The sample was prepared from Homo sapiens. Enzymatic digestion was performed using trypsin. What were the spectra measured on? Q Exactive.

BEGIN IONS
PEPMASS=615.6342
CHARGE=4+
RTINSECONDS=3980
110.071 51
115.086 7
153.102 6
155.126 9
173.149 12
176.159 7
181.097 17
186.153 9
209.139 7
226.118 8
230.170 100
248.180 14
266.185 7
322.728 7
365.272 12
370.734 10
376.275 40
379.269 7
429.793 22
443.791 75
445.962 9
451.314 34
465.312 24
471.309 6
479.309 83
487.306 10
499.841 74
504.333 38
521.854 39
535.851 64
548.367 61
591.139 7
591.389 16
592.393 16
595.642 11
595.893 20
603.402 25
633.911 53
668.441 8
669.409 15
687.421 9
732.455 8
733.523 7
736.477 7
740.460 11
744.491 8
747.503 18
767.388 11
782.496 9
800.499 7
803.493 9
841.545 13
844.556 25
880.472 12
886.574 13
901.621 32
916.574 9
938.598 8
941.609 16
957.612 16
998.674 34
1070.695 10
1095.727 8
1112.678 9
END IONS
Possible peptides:
1) (tmt)-GK(tmt)LEAIIT(ph)PPPAK(tmt)K(tmt) (99%)
Formula: C100[13C]16H200N21[15N]4O29P
Cleavages seen: 10 of 13
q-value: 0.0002
Protein's organism: Homo sapiens
Measured neutral mass: 2458.508 Da
Residues the ladder does not order: G1-K2, P11-K13
Fragment assignments: 230.170 (intact tag); 479.309 (b5 2+); 443.791 (b4 2+); 499.841 (y5 2+); 535.851 (b6 2+); 548.367 (y6 2+); 633.911 (b8-H3PO4 2+); 376.275 (y1); 998.674 (y5); 451.314 (y4 2+); 901.621 (y4); 592.393 (b7 2+); 957.612 (b5); 591.389 (precursor-H3PO4 4+ isotope); 886.574 (b4); 1070.695 (b6); 1095.727 (y6); 379.269 (b3 2+); 322.728 (b2 2+); 591.139 (precursor-H3PO4 4+)